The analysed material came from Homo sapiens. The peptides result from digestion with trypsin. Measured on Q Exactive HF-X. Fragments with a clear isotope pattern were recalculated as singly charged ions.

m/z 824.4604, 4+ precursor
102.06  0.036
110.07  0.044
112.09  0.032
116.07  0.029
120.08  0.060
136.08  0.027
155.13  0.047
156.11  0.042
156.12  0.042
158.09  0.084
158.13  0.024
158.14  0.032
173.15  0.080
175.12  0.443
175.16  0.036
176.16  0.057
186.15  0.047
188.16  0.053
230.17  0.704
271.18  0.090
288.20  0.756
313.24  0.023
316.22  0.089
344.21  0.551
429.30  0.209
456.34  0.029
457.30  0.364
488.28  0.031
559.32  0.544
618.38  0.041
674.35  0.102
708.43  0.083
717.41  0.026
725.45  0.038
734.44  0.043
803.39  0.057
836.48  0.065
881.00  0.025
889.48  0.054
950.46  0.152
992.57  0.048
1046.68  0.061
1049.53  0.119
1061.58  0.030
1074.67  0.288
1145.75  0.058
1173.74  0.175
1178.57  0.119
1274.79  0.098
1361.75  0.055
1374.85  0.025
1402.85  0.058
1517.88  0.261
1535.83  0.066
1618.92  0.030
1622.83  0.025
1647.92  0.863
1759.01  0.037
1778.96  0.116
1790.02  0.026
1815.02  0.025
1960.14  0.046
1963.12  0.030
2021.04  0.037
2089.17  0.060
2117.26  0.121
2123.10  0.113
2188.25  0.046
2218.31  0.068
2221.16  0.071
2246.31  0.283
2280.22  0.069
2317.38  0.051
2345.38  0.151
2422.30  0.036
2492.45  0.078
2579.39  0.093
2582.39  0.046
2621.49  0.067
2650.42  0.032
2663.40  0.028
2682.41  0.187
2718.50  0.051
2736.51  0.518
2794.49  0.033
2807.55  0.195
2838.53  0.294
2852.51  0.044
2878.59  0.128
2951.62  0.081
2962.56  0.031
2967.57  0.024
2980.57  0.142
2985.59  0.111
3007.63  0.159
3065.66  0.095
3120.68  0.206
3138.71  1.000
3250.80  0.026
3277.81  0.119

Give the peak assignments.
m/z 175.12: y1
m/z 288.20: y2
m/z 488.28: y4
m/z 559.32: y5
m/z 674.35: y6
m/z 803.39: y7
m/z 950.46: y8
m/z 1049.53: y9
m/z 1178.57: y10
m/z 1535.83: y11
m/z 889.48: y13^2
m/z 2021.04: y15
m/z 2221.16: y17
m/z 2838.53: y20
m/z 2951.62: y21
m/z 344.21: b1
m/z 457.30: b2
m/z 717.41: b4
m/z 1074.67: b5
m/z 1173.74: b6
m/z 1274.79: b7
m/z 1402.85: b8
m/z 1517.88: b9
m/z 2117.26: b12
m/z 2246.31: b13
m/z 2345.38: b14
m/z 2492.45: b15
m/z 2621.49: b16
m/z 2736.51: b17
m/z 2807.55: b18
m/z 2878.59: b19
m/z 3007.63: b20
m/z 158.09: y1-NH3
m/z 271.18: y2-NH3
m/z 2718.50: b17-H2O
m/z 316.22: a1
m/z 429.30: a2
m/z 1046.68: a5
m/z 1145.75: a6
m/z 1374.85: a8
m/z 2218.31: a13
m/z 2317.38: a14
m/z 1647.92: precursor^2
m/z 618.38: PYK(+229.16) internal
m/z 102.06: imm E
m/z 112.09: imm R-NH3
m/z 120.08: imm F
m/z 136.08: imm Y
m/z 230.17: intact tag

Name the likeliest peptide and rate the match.
- (+229.16)-NLPYK(+229.16)VTQDELK(+229.16)EVFEDAAEIR: 99%